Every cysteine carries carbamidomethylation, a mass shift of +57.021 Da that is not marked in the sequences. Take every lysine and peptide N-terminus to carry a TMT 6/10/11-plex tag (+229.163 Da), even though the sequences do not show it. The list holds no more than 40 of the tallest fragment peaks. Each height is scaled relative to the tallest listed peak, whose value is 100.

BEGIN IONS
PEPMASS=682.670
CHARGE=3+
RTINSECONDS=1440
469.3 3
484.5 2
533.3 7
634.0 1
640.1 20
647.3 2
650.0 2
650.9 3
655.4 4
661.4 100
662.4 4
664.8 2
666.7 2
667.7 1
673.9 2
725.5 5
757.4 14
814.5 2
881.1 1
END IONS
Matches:
- IERPGEGSPM[+15.9949]VDNPM[+15.9949]R, probability 0.90
Chemical formula: C81[13C]4H141N24[15N]O29S2; Calculated monoisotopic mass: 2044.9873 Da; Share of listed intensity explained: 72%; Cleavages seen: 3 of 15; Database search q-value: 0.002; Protein's organism: Homo sapiens; Measured neutral mass: 2044.988 Da; Stretches of unproven order: I1-P4, G5-D12, P14-R16
Peak assignments: 533.3: y(4), 661.4: y(12)(2+), 725.5: b(4), 757.4: b(12)(2+), 814.5: b(13)(2+)

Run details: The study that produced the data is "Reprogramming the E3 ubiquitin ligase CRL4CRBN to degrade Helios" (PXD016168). Sample source (organism): Homo sapiens. Sample conditions: run type: fraction series; strain: Jurkat; material: cells; health: T-cell acute lymphoblastic leukemia cell line; time: 4 hours; tmt channels: vehicle (DMSO) x3, ALV1 1 µM, ALV2 1 µM; fraction: 15. Protease used: trypsin. Spectra were acquired by CID fragmentation; the instrument was Orbitrap Fusion Lumos. Fragments were measured at unit resolution, so match them within 0.5 m/z.